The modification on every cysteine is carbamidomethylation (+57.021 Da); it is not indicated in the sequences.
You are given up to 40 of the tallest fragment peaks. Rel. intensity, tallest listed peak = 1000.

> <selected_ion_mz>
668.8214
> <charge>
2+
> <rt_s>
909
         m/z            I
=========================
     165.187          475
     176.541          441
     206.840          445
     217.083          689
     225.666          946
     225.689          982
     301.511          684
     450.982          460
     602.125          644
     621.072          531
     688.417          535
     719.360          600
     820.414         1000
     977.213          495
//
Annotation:
- 217.08: b2
- 719.36: y6
- 820.41: y7
Assignment: SESNVTEDKTAR
Reliability: very likely, 90%
PTMs: none
Calculated mass: 1335.6266 Da
Share of listed intensity explained: 26%
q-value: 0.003
Residues the ladder does not order: S1-E2, S3-V5, E7-R12

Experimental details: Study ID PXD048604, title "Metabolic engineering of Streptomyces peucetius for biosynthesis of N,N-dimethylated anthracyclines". Sample origin: Streptomyces peucetius subsp. caesius. Digest: trypsin. Acquisition details: instrument Q Exactive HF, fragmentation HCD.